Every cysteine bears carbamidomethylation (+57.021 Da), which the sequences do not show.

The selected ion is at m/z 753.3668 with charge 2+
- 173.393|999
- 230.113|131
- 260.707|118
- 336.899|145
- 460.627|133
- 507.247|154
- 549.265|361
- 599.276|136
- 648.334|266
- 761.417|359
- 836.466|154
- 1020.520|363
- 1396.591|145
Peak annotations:
549.265  y5
648.334  y6 +V
761.417  y7 +L
1020.520  y9 +CV
Best candidate: EVDAACVLVN[+0.9840]ASTR (confidence 80%); else something unlisted (confidence 20%)
Precursor neutral mass: 1504.719 Da

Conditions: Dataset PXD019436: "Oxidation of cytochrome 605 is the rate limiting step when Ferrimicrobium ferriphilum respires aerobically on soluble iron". Sample: Ferrimicrobium acidiphilum DSM 19497. Sample details: run type: fraction series; strain: DSM 19497; material: cells; fraction: basic reverse phase fraction 05. Protein cleavage by trypsin. MS instrument: Orbitrap Fusion | fragmentation: HCD.